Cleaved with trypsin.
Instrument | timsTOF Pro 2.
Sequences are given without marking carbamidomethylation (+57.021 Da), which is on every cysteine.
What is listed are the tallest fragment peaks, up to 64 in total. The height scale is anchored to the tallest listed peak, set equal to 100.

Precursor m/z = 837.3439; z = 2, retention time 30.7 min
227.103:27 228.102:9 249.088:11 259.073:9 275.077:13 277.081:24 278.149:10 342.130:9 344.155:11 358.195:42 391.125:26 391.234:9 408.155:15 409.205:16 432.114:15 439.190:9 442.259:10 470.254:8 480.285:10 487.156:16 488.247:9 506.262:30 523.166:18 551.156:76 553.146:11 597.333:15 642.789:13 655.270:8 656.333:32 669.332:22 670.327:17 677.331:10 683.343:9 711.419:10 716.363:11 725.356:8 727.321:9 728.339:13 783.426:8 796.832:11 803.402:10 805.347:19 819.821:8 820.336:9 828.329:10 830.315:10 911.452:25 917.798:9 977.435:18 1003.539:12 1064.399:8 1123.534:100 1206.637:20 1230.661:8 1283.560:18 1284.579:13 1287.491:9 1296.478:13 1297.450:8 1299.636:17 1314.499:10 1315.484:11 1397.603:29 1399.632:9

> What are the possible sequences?
M[Oxidation]ENCPDELYDIMK
Confidence in the match: 0.99

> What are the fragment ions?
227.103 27 none
228.102 9 none
249.088 11 a2
259.073 9 b2-H2O
275.077 13 none
277.081 24 b2
278.149 10 y2
342.130 9 int(PDE)
344.155 11 none
358.195 42 none
391.125 26 b3
391.234 9 y3
408.155 15 none
409.205 16 none
432.114 15 none
439.190 9 none
442.259 10 none
470.254 8 none
480.285 10 none
487.156 16 b4-CH4SO
488.247 9 y4-H2O
506.262 30 y4
523.166 18 a4
551.156 76 b4
553.146 11 none
597.333 15 none
642.789 13 none
655.270 8 none
656.333 32 none
669.332 22 y5
670.327 17 none
677.331 10 none
683.343 9 none
711.419 10 none
716.363 11 none
725.356 8 none
727.321 9 none
728.339 13 none
783.426 8 none
796.832 11 none
803.402 10 none
805.347 19 parent-CH4SO 2+
819.821 8 none
820.336 9 none
828.329 10 parent-H2O 2+
830.315 10 none
911.452 25 y7
917.798 9 none
977.435 18 none
1003.539 12 none
1064.399 8 none
1123.534 100 y9
1206.637 20 none
1230.661 8 none
1283.560 18 y10
1284.579 13 none
1287.491 9 none
1296.478 13 none
1297.450 8 none
1299.636 17 none
1314.499 10 none
1315.484 11 none
1397.603 29 y11
1399.632 9 none

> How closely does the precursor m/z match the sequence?
Referenced to the computed m/z of 837.3464, the error is -3.0 ppm.

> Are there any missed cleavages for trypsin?
None.

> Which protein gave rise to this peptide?
Tyrosine-protein kinase Lyn (Lyn, P25911), residues 465 to 477.